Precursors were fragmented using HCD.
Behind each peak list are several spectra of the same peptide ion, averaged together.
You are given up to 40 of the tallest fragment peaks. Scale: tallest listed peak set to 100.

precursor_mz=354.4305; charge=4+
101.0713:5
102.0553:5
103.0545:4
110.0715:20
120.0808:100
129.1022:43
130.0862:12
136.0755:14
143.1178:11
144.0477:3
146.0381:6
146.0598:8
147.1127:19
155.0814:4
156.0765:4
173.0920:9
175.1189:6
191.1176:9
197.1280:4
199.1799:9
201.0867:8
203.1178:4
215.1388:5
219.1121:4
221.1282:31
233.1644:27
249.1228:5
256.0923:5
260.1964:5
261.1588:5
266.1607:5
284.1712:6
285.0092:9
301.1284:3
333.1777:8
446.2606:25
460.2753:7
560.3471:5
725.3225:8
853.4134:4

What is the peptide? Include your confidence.
TFAEIKDYYHK - firm, 99%

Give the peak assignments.
ion	m/z
immonium F	120.0808
y1-H2O	129.1022
a2	221.1282
immonium H	110.0715
y1	147.1127
immonium Y	136.0755
y1-NH3	130.0862
internal AE-CO	173.0920
internal FA-CO	191.1176
y5	725.3225
internal AE	201.0867
y2	284.1712
immonium E	102.0553
y2-H2O	266.1607
b2	249.1228
y6	853.4134
internal FA	219.1121
internal YH	301.1284

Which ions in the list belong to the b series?
b2.

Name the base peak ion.
The ion immonium F accounts for m/z 120.0808: the immonium ion of phenylalanine.

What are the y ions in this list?
y1, y2, y5 and y6.